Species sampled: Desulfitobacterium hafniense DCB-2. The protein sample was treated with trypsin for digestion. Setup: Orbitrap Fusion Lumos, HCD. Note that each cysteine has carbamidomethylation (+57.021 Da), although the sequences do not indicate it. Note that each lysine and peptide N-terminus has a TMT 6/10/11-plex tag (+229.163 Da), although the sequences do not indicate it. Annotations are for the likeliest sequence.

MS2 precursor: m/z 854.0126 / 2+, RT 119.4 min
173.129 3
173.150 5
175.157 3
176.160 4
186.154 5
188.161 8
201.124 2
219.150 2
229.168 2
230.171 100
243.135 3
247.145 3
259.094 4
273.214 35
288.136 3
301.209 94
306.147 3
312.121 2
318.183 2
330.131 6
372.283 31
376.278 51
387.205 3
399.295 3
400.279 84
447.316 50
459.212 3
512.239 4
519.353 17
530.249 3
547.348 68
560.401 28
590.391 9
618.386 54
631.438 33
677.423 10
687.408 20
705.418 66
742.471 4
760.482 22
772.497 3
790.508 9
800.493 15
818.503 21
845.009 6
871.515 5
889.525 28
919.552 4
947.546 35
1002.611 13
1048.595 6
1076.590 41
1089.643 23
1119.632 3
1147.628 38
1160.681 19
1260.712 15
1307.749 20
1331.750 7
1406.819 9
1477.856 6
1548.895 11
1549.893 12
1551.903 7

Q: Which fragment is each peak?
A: y1 at 376.278, y2 at 447.316, y3 at 560.401, y4 at 631.438, y5 at 760.482, y6 at 889.525, y7 at 1002.611, y8 at 1089.643, y9 at 1160.681, y10 at 1307.749, y11 at 1406.819, b1 at 301.209, b2 at 400.279, b3 at 547.348, b4 at 618.386, b5 at 705.418, b6 at 818.503, b7 at 947.546, b8 at 1076.590, b9 at 1147.628, b10 at 1260.712, b11 at 1331.750, y5-18 at 742.471, y6-18 at 871.515, b5-18 at 687.408, b6-18 at 800.493, a1 at 273.214, a2 at 372.283, a3 at 519.353, a4 at 590.391, a5 at 677.423, a6 at 790.508, a7 at 919.552, a8 at 1048.595, a9 at 1119.632, p-18(2+) at 845.009, int. SI-28 at 173.129, int. SI at 201.124, int. VF-28 at 219.150, int. IE at 243.135, int. VF at 247.145, int. EE at 259.094, int. FAS-18 at 288.136, int. FAS at 306.147, int. EEA-18 at 312.121, int. VFA at 318.183, int. EEA at 330.131, int. SIEE at 459.212, intact tag at 230.171

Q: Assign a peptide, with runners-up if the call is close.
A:
1. AVFASIEEALAK (0.99)

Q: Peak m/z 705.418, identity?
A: The peak at m/z 705.418 is b5: the first 5 residues (AVFAS), charge 1+.

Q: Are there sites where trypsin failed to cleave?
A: It has none.

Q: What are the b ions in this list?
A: b1, b2, b3, b4, b5, b6, b7, b8, b9, b10 and b11.

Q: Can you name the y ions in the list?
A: y1, y2, y3, y4, y5, y6, y7, y8, y9, y10 and y11.